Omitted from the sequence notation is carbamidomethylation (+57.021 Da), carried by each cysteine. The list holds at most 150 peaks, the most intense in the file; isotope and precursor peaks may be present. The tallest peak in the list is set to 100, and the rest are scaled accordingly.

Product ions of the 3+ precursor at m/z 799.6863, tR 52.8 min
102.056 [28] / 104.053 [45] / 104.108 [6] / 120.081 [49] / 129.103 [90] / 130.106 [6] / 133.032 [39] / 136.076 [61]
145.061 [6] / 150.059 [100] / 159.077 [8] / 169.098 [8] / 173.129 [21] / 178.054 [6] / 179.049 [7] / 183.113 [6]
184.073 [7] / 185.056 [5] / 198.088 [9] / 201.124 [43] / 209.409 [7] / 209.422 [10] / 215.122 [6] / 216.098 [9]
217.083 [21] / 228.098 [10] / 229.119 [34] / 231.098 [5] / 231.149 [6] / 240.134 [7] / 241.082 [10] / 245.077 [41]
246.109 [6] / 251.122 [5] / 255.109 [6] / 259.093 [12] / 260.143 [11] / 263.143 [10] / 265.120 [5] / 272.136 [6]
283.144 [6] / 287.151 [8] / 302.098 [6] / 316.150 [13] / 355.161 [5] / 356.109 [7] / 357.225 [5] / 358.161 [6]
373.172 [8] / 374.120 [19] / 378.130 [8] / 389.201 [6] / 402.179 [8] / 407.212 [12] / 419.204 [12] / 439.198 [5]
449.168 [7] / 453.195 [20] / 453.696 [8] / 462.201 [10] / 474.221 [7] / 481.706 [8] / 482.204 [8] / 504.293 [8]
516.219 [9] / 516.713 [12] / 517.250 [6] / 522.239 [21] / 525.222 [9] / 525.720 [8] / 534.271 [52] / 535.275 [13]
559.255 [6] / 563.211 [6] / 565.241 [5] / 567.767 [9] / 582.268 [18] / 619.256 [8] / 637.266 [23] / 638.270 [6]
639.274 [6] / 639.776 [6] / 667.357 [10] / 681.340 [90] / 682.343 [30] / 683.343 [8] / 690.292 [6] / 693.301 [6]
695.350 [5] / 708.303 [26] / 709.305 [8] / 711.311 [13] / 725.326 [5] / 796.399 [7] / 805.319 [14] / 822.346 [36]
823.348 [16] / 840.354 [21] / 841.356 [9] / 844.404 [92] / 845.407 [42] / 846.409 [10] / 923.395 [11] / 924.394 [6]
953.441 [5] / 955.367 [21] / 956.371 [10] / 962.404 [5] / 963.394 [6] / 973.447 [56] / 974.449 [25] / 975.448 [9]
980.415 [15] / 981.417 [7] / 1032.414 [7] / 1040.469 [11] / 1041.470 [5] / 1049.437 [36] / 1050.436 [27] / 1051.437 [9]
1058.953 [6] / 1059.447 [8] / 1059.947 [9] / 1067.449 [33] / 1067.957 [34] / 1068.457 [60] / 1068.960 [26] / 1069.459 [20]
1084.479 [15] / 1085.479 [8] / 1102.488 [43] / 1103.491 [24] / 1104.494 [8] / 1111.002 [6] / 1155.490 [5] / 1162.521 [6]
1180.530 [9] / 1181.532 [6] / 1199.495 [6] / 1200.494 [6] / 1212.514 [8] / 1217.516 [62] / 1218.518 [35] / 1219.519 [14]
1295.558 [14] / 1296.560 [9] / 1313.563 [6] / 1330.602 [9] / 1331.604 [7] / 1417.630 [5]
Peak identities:
mz,ion
150.059,y1 +M
263.143,y2 +L
534.271,y4 +RD
681.340,y5 +F
844.404,y6 +Y
973.447,y7 +E
1102.488,y8 +E
1217.516,y9 +D
1330.602,y10 +L
1417.630,y11 +S
260.143,b2 +KM
407.212,b3 +F
522.239,b4 +D
637.266,b5 +D
708.303,b6 +A
822.346,b7 +N
923.395,b8 +T
462.201,b8++
980.415,b9 +G
1067.449,b10 +S
1180.530,b11 +L
1295.558,b12 +D
1084.479,y8-H2O
1199.495,y9-H2O
1200.494,y9-NH3
1313.563,y10-NH3
389.201,b3-H2O
619.256,b5-H2O
690.292,b6-H2O
805.319,b7-NH3
453.195,b8-H2O++
962.404,b9-H2O
963.394,b9-NH3
481.706,b9-H2O++
1049.437,b10-H2O
525.222,b10-H2O++
1162.521,b11-H2O
639.776,b12-NH3++
1058.953,b18-H2O++
145.061,int(GS)
159.077,int(TG)
173.129,int(SL-CO)
183.113,int(SL-H2O)
198.088,int(NT-H2O)
201.124,int(SL)
216.098,int(NT)
217.083,int(DE-CO)
228.098,int(TGS-H2O)
229.119,int(LD)
231.098,int(EE-CO)
241.082,int(EE-H2O)
245.077,int(DE)
246.109,int(TGS)
259.093,int(EE)
272.136,int(RD)
302.098,int(DDA)
316.150,int(SLD)
356.109,int(DEE-H2O)
358.161,int(LDE)
373.172,int(GSLD)
374.120,int(DEE)
378.130,int(FDD)
419.204,int(FRD)
449.168,int(FDDA)
582.268,int(YFRD)
102.056,immonium E
104.053,immonium M
120.081,immonium F
136.076,immonium Y
453.696,b8-H2O++ isotope
482.204,b9-H2O++ isotope
525.720,b10-H2O++ isotope
535.275,y4 isotope
638.270,b5 isotope
682.343,y5 isotope
683.343,y5 2nd isotope
709.305,b6 isotope
823.348,b7 isotope
845.407,y6 isotope
846.409,y6 2nd isotope
924.394,b8 isotope
974.449,y7 isotope
975.448,y7 2nd isotope
981.417,b9 isotope
1050.436,b10-H2O isotope
1051.437,b10-H2O 2nd isotope
1059.447,b18-H2O++ isotope
1059.947,b18-H2O++ 2nd isotope
1085.479,y8-H2O isotope
1103.491,y8 isotope
1104.494,y8 2nd isotope
1181.532,b11 isotope
1218.518,y9 isotope
1219.519,y9 2nd isotope
1296.560,b12 isotope
1331.604,y10 isotope
Leading candidate: KMFDDANTGSLDEEYFRDLM (high, 99%)
PTMs: none | Formula: C103H153N25O37S2 | Calculated monoisotopic mass: 2396.0301 Da | Matched intensity: 74% | Bond coverage: 17 of 19 | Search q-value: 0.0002 | Stretches of unproven order: K1-M2, R17-D18

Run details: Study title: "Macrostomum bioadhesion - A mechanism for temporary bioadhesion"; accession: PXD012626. In terms of species, the sample is from Macrostomum lignano. The sample: strain: DV1; material: tail tissue; extract: deglycosylated. Digestion protease: Lys-N. MS2 spectra: HCD, acquired on Q Exactive.